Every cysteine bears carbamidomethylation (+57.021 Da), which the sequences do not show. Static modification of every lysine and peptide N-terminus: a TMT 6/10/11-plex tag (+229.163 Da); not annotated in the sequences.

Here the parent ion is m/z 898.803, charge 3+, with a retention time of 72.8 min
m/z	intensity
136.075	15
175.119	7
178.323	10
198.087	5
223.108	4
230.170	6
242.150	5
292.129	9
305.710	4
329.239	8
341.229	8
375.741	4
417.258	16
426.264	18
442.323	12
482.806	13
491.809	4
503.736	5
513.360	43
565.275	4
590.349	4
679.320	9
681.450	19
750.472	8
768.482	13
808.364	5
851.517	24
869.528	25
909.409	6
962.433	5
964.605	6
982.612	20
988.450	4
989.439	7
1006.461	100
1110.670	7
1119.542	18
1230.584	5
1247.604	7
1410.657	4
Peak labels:
Y immonium	136.075
y1	175.119
cleaved tag	230.170
int LQ	242.150
int YQ	292.129
b1	329.239
b2	442.323
y9^2	503.736
b3	513.360
y5	565.275
y6	679.320
b5	681.450
b6-H2O	750.472
b6	768.482
y7	808.364
b7-H2O	851.517
b7	869.528
y8	909.409
b8-H2O	964.605
b8	982.612
y9-H2O	988.450
y9-NH3	989.439
y9	1006.461
b9	1110.670
y10	1119.542
y11-NH3	1230.584
y11	1247.604
y12	1410.657
Rank 1: VLAPASTLQSSYQIPTENSMTAR
Estimated probability: 99%
Also possible: none in contention
Modified residues: only the fixed ones
Theoretical neutral mass: 2693.3897 Da
Matched intensity: 81%
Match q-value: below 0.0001
Species: Homo sapiens
Residues whose order the peaks leave open: P4-A5, S19-A22

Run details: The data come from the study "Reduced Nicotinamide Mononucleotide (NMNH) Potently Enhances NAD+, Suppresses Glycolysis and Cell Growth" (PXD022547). Organism(s): Homo sapiens. Sample details: material: cultured cells. Enzyme: trypsin. Acquisition: HCD on Orbitrap Fusion Lumos.